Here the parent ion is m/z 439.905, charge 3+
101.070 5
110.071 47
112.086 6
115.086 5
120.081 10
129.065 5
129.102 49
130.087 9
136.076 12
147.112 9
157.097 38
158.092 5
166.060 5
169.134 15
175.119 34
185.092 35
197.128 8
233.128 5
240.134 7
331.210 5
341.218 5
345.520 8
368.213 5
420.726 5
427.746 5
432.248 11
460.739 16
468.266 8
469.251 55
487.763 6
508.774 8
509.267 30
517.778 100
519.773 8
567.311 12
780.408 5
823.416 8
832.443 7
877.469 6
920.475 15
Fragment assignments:
110.071	Imm-H
112.086	Imm-R-NH3
157.097	a(2)
158.092	y(1)-NH3
169.134	int PV-CO
175.119	y(1)
185.092	b(2)
197.128	int PV
331.210	y(3)
345.520	y(9)+++
420.726	y(7)++
460.739	y(8)-NH3++
468.266	y(4)
469.251	y(8)++
508.774	y(9)-H2O++
509.267	y(9)-NH3++
517.778	y(9)++
567.311	y(10)++
823.416	y(7)-NH3
920.475	y(8)-NH3
Peptide: SPVPPSERHGVR
Match confidence: 0.99
Close rivals: -
PTMs: none
Elemental formula: C56H92N20O17
Calculated monoisotopic mass: 1316.6949 Da
Intensity explained: 72%
Cleavages seen: 7 of 11
Precursor neutral mass: 1316.693 Da
Stretches of unproven order: S1-P2, S6-R8, G10-V11

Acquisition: Conditions of this sample: run type: standard. Peptides were fragmented with HCD. The peptides are synthetic standards.